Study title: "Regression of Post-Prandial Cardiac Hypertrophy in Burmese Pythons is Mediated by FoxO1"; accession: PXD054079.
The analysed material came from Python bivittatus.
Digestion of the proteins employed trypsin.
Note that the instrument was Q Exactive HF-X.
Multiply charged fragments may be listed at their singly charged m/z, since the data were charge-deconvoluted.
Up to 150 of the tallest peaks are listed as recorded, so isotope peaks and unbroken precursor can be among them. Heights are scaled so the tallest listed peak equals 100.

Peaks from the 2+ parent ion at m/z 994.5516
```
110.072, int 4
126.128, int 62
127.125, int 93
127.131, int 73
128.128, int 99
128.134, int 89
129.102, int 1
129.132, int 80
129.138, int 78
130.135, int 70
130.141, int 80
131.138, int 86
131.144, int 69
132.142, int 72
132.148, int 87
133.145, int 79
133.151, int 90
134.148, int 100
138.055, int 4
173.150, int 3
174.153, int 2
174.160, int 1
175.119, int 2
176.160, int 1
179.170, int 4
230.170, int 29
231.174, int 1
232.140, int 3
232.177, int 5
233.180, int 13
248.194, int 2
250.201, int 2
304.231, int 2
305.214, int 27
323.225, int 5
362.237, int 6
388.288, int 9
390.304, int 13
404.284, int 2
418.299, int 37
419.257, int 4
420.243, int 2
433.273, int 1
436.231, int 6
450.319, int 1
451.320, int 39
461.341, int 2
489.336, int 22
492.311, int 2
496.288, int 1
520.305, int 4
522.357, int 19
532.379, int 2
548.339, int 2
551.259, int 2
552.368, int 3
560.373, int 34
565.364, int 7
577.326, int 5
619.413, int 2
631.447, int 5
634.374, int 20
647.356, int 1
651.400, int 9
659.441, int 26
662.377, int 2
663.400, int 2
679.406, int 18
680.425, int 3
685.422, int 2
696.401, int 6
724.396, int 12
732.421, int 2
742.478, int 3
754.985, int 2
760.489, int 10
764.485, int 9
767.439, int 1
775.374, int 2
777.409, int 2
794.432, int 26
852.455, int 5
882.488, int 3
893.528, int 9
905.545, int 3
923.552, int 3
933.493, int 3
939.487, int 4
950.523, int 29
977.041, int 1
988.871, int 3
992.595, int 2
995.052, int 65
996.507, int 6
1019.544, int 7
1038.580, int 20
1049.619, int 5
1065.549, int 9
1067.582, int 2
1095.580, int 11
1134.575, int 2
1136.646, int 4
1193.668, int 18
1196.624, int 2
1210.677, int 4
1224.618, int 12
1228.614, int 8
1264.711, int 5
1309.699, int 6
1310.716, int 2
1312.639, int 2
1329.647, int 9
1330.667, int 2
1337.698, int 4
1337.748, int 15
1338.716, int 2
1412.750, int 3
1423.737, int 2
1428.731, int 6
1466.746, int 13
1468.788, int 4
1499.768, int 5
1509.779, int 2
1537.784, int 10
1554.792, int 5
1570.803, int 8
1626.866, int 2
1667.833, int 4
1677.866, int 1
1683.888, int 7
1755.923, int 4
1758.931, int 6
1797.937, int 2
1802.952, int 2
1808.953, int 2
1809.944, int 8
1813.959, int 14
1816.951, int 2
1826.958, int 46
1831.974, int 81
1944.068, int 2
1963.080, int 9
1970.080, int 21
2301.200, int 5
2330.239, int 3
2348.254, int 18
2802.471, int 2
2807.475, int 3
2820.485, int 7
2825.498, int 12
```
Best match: [TMTpro]-GGTGFAGSGVELEAK[TMTpro] 0.99
Modifications: a TMTpro tag on the N-terminus and a TMTpro tag on K15
Elemental formula: C75[13C]14H144N18[15N]4O28
Precursor error: +0.8 ppm
Bond coverage: 14 of 14
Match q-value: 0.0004
From protein: Nitric oxide synthase-interacting protein (NOSIP, A0A9F5IQT5)
Neutral mass: 1987.089 Da
Order not fixed by the main ion series: none
Annotated peaks: 126.128 (tag reporter), 127.125 (tag reporter), 127.131 (tag reporter), 128.128 (tag reporter), 128.134 (tag reporter), 129.132 (tag reporter), 129.138 (tag reporter), 130.135 (tag reporter), 130.141 (tag reporter), 131.138 (tag reporter), 131.144 (tag reporter), 132.142 (tag reporter), 132.148 (tag reporter), 133.145 (tag reporter), 133.151 (tag reporter), 134.148 (tag reporter), 305.214 (cleaved tag), 362.237 (b1), 419.257 (b2), 451.320 (y1), 492.311 (a3), 520.305 (b3), 522.357 (y2), 577.326 (b4), 634.374 (y3-NH3), 651.400 (y3), 696.401 (a5), 724.396 (b5), 764.485 (y4), 852.455 (b7), 893.528 (y5), 939.487 (b8), 992.595 (y6), 996.507 (b9), 1049.619 (y7), 1067.582 (a10), 1095.580 (b10), 1136.646 (y8), 1193.668 (y9), 1196.624 (a11), 1224.618 (b11), 1264.711 (y10), 1309.699 (a12), 1337.698 (b12), 1466.746 (b13), 1468.788 (y12), 1509.779 (a14), 1537.784 (b14), 1626.866 (y14)